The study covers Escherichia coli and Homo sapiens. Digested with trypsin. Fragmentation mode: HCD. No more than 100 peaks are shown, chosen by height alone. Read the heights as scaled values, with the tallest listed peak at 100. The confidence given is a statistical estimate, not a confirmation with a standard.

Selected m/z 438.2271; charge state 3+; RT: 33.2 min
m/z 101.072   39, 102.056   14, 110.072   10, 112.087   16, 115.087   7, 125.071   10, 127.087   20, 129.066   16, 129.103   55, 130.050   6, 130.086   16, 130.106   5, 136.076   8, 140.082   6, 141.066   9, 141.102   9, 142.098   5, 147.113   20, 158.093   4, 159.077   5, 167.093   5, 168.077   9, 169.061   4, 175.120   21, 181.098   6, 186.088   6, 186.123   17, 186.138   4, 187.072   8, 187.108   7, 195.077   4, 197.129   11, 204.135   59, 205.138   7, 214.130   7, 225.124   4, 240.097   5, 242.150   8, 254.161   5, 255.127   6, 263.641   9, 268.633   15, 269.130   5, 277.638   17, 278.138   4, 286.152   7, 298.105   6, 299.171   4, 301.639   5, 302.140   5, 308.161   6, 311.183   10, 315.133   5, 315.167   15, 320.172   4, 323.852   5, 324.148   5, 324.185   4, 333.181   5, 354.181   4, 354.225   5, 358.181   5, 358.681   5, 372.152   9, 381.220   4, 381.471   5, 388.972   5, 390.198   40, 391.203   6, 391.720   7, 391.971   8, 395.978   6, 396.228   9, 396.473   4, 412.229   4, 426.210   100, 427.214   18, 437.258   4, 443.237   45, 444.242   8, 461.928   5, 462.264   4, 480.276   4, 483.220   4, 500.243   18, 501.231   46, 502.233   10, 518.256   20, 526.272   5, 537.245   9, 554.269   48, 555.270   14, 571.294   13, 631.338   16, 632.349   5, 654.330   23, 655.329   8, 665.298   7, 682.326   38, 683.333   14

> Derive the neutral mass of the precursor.
A neutral mass of 1311.659 Da follows from (m/z − 1.00728) × 3.

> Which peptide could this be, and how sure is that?
(+57.02)-RPDQQLQGEGK (85%) or another sequence or form (15%)

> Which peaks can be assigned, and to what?
imm. Q 101.072, imm. E 102.056, imm. R-NH3 112.087, y1-H2O 129.103, y1-NH3 130.086, y1-H2O isotope 130.106, y1 147.113, int(QG-CO) 158.093, int(GE-CO) 159.077, y3++ 167.093, int(GE-H2O) 169.061, int(QG) 186.088, y2-H2O 186.123, a1 186.138, int(GE) 187.072, y2-NH3 187.108, y2 204.135, y2 isotope 205.138, b1 214.130, int(QL) 242.150, b4-H2O++ 268.633, b4++ 277.638, b4++ isotope 278.138, int(LQG) 299.171, b2 311.183, int(QGE) 315.133, y3-H2O 315.167, y3 333.181, int(DQQ) 372.152, y4 390.198, y4 isotope 391.203, b3 426.210, b3 isotope 427.214, y5-H2O 500.243, y5-NH3 501.231, y5-NH3 isotope 502.233, y5 518.256, a4 526.272, b4-NH3 537.245, b4 554.269, b4 isotope 555.270, y6 631.338, a5 654.330, a5 isotope 655.329, b5-NH3 665.298, b5 682.326, b5 isotope 683.333

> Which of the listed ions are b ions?
b1, b2, b3, b4 and b5.

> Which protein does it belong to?
SERPINE1 mRNA-binding protein 1 (SERBP1, Q8NC51, Homo sapiens), residues 112 to 122.

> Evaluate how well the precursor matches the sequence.
Referenced to the computed m/z of 438.2250, the error is +4.8 ppm.